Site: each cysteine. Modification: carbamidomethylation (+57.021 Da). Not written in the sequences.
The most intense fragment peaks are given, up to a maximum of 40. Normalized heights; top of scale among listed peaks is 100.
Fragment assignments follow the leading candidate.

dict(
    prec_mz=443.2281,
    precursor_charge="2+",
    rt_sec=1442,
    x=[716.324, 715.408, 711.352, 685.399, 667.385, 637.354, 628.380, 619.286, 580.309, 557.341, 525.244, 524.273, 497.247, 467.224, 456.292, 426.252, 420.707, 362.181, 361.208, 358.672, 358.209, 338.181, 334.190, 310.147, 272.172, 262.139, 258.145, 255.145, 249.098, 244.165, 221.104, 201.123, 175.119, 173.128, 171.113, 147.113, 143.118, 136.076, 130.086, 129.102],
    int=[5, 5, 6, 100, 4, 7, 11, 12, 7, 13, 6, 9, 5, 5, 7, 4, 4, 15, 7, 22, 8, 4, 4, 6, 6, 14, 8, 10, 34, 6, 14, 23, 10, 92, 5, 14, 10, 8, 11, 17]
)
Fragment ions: y1 147.11 | y2 262.14 | y3 361.21 | y4 524.27 | y5 637.35 | b2 249.10 | b3 362.18 | b4 525.24 | y1-18 129.10 | y1-17 130.09 | a2 221.10 | a3 334.19 | a4 497.25 | Imm-Y 136.08
Peptide: (pyro)-QHLYVDK, firm
Modifications: cyclisation to pyroglutamate on the N-terminus; Formula: C41H60N10O12; Precursor error: +2.7 ppm; Explained intensity: 29%; Bonds covered: 5 of 6; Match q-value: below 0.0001; Measured neutral mass: 884.442 Da
Looks chimeric with: TVGATALPR, 2+, precursor 443.26. Ions: y1 175.12 | b2 201.12 | b3 258.15 | y2 272.17 | y4 456.29 | y5 557.34 | y6 628.38 | y7 685.40

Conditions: Derived from Homo sapiens. Sample conditions: run type: blank. Digestion of the proteins employed trypsin. Peptides were fragmented with HCD and the spectra were recorded on Q Exactive HF.